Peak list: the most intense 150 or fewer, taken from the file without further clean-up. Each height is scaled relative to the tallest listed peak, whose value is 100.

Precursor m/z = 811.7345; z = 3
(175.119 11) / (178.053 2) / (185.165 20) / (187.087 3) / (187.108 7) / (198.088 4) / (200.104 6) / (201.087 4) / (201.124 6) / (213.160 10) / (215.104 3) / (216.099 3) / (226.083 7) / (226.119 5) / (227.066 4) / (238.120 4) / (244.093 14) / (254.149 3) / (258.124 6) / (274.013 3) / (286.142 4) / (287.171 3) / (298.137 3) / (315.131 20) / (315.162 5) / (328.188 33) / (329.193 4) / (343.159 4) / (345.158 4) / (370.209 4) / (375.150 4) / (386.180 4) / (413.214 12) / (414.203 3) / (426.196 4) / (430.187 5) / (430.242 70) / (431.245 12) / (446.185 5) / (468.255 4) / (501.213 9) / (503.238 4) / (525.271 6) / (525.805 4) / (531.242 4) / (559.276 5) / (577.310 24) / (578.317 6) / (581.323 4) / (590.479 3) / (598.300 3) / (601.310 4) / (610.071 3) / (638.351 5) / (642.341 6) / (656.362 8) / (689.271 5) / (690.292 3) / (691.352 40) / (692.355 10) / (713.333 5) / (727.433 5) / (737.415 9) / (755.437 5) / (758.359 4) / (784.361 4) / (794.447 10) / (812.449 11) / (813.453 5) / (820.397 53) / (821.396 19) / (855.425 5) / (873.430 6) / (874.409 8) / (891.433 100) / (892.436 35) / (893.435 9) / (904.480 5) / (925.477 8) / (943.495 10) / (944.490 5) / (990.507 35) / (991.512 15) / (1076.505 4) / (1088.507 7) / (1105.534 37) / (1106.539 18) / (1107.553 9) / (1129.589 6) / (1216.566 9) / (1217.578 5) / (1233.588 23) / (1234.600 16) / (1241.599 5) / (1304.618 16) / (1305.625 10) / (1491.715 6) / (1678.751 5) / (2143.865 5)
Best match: IVDLGTGVGMWAQDVAENFPSAR
Chance of being right: 99%
Lower-ranked matches: none in contention
Modifications: none; Mass error: +0.9 ppm; Intensity explained: 80%; Species: Gibberella zeae; Observed mass: 2432.182 Da
Fragment matches: 891.433 y8, 430.242 y4, 820.397 y7, 691.352 y6, 1105.534 y10, 892.436 y8 M+1, 990.507 y9, 328.188 b3, 577.310 y5, 1233.588 y11, 185.165 a2, 315.131 int(AQD), 821.396 y7 M+1, 1106.539 y10 M+1, 1234.600 y11 M+1, 1304.618 y12, 991.512 y9 M+1, 244.093 int(QD), 431.245 y4 M+1, 413.214 y4-NH3, 175.119 y1, 943.495 b10, 213.160 b2, 692.355 y6 M+1, 794.447 b9-H2O, 1305.625 y12 M+1, 893.435 y8 M+2, 501.213 int(WAQD), 737.415 b8-H2O, 1216.566 y11-NH3, 925.477 b10-H2O, 874.409 y8-NH3, 656.362 b7, 187.108 int(VD-CO), 1088.507 y10-NH3, 578.317 y5 M+1, 873.430 y8-H2O, 258.124 int(WA), 200.104 int(AQ), 638.351 b7-H2O, 446.185 int(GMWA), 1217.578 y11-NH3 M+1, 755.437 b8, 944.490 b10 M+1, 727.433 a8, 198.088 int(GTG-H2O), 329.193 b3 M+1, 375.150 int(GMW), 345.158 int(GVGM), 201.087 int(AE), 286.142 int(DLG), 343.159 int(QDV), 414.203 int(AQDV), 215.104 int(VD), 216.099 int(GTG)

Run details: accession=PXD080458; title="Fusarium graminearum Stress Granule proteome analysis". The sample under study is from Fusarium graminearum. The sample: extract: stress granule-enriched fraction. The protein sample was treated with trypsin for digestion. Source instrument: Q Exactive.